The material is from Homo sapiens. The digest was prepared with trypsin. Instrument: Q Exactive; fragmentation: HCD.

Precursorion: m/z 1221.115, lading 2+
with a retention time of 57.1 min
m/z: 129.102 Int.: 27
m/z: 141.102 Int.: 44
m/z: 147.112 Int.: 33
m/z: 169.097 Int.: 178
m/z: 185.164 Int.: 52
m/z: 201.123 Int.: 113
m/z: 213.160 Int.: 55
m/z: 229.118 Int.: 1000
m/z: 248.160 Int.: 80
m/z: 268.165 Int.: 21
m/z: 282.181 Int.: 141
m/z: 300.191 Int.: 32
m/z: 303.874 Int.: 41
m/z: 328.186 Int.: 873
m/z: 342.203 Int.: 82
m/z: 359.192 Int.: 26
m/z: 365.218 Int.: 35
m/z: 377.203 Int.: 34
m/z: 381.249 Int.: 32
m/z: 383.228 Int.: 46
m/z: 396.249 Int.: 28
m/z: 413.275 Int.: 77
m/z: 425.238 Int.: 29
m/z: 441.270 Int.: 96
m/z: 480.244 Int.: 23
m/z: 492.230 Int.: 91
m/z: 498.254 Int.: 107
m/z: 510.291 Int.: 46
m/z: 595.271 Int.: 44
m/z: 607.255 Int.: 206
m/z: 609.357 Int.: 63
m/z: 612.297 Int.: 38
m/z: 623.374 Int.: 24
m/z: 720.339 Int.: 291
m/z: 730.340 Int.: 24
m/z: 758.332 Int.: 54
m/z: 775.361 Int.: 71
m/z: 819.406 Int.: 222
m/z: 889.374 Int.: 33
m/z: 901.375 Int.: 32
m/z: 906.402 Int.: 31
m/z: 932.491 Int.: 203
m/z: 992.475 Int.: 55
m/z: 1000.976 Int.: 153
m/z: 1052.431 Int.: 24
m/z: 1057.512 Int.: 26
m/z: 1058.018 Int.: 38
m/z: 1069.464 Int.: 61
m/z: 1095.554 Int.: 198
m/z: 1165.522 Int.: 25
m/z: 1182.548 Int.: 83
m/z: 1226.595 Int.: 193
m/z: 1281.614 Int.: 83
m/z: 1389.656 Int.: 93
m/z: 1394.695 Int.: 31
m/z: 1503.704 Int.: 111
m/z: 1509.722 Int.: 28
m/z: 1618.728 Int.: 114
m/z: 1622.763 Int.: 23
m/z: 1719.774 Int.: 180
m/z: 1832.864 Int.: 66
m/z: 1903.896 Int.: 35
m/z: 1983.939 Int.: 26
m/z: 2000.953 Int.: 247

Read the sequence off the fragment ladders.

The neutral mass of the precursor (m/z 1221.115, 2+) is 2440.215 Da.

Series: y; read from: C-terminus; start: water plus a proton (19.018):
y1 147.112: +128.094 = K
y2 248.160: +101.048 = T
y3 377.203: +129.043 = E
y4 492.230: +115.027 = D
y5 607.255: +115.025 = D
y6 720.339: +113.084 = L/I
y7 819.406: +99.067 = V
y8 932.491: +113.085 = L/I
y9 1095.554: +163.063 = Y
y10 1226.595: +131.041 = M
y11 1389.656: +163.061 = Y
y12 1503.704: +114.048 = N
y13 1618.728: +115.024 = D
y14 1719.774: +101.046 = T
y15 1832.864: +113.090 = L/I
y16 1903.896: +71.032 = A
y17 2000.953: +97.057 = P
Step from the final y ion to the whole peptide (MH+): 440.27 = residues not identified by this step

b series, reading in from the N-terminus, initial value a proton (1.007):
b2 229.118: +228.111 = maybe D + L/I, or E + V, or M + P; order not shown
b3 328.186: +99.068 = V
b4 441.270: +113.084 = L/I
b6 609.357: +168.087 = maybe A + P; order not shown
b? 1509.722: +900.365 = residues not identified by this step

Combined: {228.111}VLPALTDNYMYLVLDDETK. These steps give only the mass of each gap. L = Leu or Ile.

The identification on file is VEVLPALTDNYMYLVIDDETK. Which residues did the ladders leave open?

228.111: VE, 228.111 by calculation
Total: 2440.208 Da calculated, 2440.215 Da from the precursor.

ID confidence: almost certain
Assigned peaks:
- b(2)+, 229.118
- b(3)+, 328.186
- y(6)+, 720.339
- y(17)+, 2000.953
- y(7)+, 819.406
- y(5)+, 607.255
- y(8)+, 932.491
- y(9)+, 1095.554
- y(10)+, 1226.595
- y(14)+, 1719.774
- int PA, 169.097
- y(17)++, 1000.976
- int LPA, 282.181
- y(13)+, 1618.728
- a(2)+, 201.123
- y(12)+, 1503.704
- int PALTD, 498.254
- b(4)+, 441.270
- y(11)+, 1389.656
- y(4)+, 492.230
- int EVL, 342.203
- y(2)+, 248.160
- a(4)+, 413.275
- y(15)+, 1832.864
- b(6)+, 609.357
- int VL, 213.160
- int VL-CO, 185.164
- int PALT, 383.228
- int PA-CO, 141.102
- int PALTDN, 612.297
- y(18)++ isotope, 1058.018
- y(16)+, 1903.896
- y(3)+, 377.203
- y(1)+, 147.112
- a(3)+, 300.191
- int VLPA, 381.249
- b(13)+, 1509.722
- y(1)-H2O+, 129.102
- y(18)++, 1057.512
- y(3)-H2O+, 359.192